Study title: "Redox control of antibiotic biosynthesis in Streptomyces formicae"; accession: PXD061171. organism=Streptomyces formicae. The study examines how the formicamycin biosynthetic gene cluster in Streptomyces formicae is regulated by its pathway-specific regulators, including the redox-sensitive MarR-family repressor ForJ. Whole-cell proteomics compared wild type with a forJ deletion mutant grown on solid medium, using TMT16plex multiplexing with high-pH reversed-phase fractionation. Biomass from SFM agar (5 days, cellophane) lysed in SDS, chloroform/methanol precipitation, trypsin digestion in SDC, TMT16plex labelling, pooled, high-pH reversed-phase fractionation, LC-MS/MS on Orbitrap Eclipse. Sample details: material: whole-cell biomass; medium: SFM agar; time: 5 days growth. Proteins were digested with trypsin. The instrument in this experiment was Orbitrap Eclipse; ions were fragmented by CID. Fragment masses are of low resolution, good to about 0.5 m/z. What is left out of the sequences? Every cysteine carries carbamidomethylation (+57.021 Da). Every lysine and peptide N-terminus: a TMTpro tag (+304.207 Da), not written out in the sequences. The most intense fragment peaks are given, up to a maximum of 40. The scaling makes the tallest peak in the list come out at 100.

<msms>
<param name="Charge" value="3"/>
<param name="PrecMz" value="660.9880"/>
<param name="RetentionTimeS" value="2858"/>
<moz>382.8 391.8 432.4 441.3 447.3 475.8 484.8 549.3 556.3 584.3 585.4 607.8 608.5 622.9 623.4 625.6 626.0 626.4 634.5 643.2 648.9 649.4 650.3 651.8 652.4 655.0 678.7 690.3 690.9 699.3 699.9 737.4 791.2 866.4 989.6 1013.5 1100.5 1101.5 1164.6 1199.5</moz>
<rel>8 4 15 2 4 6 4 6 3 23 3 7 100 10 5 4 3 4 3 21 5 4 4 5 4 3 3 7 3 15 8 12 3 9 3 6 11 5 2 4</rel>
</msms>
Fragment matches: [(391.8, "b5²⁺"), (432.4, "b6-H2O²⁺"), (441.3, "b6²⁺"), (447.3, "b2"), (484.8, "b7²⁺"), (549.3, "b8-H2O²⁺"), (556.3, "a3"), (584.3, "b3"), (585.4, "b3 13C"), (622.9, "b9²⁺"), (690.3, "y14-H2O²⁺"), (699.3, "y14²⁺"), (737.4, "y8"), (866.4, "y9"), (1013.5, "y10"), (1100.5, "y11"), (1101.5, "y11 13C"), (1199.5, "y12")]
Suggested sequence: AAHPTVSFESCSGGGGR - 0.99
Precursor mass error: -1.1 ppm
Bonds covered: 7 of 16
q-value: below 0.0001